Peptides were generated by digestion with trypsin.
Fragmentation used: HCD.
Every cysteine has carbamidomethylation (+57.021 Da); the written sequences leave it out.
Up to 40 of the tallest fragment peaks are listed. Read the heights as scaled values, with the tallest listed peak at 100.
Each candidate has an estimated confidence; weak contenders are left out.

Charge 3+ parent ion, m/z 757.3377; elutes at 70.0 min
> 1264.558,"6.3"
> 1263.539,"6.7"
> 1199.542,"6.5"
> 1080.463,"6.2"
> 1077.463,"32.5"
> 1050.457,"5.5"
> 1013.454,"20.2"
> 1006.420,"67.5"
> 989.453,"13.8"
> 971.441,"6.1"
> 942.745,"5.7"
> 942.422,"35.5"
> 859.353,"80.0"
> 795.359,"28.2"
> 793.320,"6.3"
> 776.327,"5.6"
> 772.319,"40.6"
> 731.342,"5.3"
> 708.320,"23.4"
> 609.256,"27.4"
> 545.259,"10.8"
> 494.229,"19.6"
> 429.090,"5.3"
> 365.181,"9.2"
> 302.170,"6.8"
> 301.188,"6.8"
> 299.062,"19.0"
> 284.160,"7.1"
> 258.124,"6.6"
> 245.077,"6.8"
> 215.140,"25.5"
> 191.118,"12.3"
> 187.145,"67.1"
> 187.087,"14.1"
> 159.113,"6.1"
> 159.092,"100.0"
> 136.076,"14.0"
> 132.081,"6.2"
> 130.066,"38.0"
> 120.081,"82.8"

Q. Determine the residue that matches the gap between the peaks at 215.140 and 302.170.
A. The peaks are 87.030 apart, matching serine (S) with residue mass 87.032.

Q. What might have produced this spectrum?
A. TLSVSQDEFWAFSYDEM[+15.9949]AK - 99%

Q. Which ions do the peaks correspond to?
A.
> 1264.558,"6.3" n/a
> 1263.539,"6.7" y10
> 1199.542,"6.5" y10-CH4SO
> 1080.463,"6.2" n/a
> 1077.463,"32.5" y9
> 1050.457,"5.5" n/a
> 1013.454,"20.2" y9-CH4SO
> 1006.420,"67.5" y8
> 989.453,"13.8" b9-H2O
> 971.441,"6.1" n/a
> 942.745,"5.7" n/a
> 942.422,"35.5" y8-CH4SO
> 859.353,"80.0" y7
> 795.359,"28.2" y7-CH4SO
> 793.320,"6.3" n/a
> 776.327,"5.6" n/a
> 772.319,"40.6" y6
> 731.342,"5.3" n/a
> 708.320,"23.4" y6-CH4SO
> 609.256,"27.4" y5
> 545.259,"10.8" y5-CH4SO
> 494.229,"19.6" y4
> 429.090,"5.3" n/a
> 365.181,"9.2" n/a
> 302.170,"6.8" b3
> 301.188,"6.8" y3-CH4SO
> 299.062,"19.0" n/a
> 284.160,"7.1" b3-H2O
> 258.124,"6.6" internal WA
> 245.077,"6.8" internal DE
> 215.140,"25.5" b2
> 191.118,"12.3" n/a
> 187.145,"67.1" a2
> 187.087,"14.1" n/a
> 159.113,"6.1" n/a
> 159.092,"100.0" immonium W
> 136.076,"14.0" immonium Y
> 132.081,"6.2" n/a
> 130.066,"38.0" n/a
> 120.081,"82.8" immonium F

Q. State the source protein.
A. Lysosomal acid lipase/cholesteryl ester hydrolase (LIPA, P38571), residues 131 to 149.

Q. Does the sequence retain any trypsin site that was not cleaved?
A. No missed cleavages.

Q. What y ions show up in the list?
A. y4, y5, y6, y7, y8, y9 and y10.

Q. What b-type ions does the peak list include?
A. b2 and b3.